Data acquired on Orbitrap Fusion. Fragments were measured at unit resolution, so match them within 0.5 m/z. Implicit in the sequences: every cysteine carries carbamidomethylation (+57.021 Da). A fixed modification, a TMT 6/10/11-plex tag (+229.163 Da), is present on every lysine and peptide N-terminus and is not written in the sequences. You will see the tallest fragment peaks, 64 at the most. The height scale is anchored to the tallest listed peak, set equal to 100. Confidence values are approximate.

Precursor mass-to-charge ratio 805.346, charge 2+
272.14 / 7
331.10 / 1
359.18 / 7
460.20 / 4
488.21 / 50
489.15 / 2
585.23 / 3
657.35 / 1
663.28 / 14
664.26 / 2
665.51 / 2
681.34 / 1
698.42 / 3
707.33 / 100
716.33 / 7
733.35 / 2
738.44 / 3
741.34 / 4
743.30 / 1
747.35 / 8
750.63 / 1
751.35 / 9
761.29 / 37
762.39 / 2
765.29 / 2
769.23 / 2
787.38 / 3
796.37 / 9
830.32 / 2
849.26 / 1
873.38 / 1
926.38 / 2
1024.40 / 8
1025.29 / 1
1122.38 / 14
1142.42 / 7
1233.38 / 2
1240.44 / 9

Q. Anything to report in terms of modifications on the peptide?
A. Yes, it bears phosphorylation on S5 and phosphorylation on S9.

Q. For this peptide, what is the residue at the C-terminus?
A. R = arginine.

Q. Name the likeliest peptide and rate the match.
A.
- EEPPS[Phospho]PPQS[Phospho]PR, probability 99%

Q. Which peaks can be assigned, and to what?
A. y2 (272.14), y6 (761.29), y9 (1122.38), b1 (359.18), b2 (488.21), b3 (585.23), y6-H3PO4 (663.28), y6-H2O (743.30), y7-H3PO4 (830.32), y9-H3PO4 (1024.40), y10-H2O (1233.38), b5-H3PO4 (751.35), b9-H3PO4 (1240.44), a2 (460.20), p-H2O++ (796.37), b2 isotope (489.15), y6 isotope (762.39), y9-H3PO4 isotope (1025.29)

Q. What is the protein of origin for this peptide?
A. Heat shock factor protein 1 (HSF1, Q00613), residues 299 to 309.

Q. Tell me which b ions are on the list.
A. b1, b2 and b3.

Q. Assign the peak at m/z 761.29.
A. The ion at m/z 761.29 is y6, corresponding to the last 6 residues (PPQSPR), charge 1+.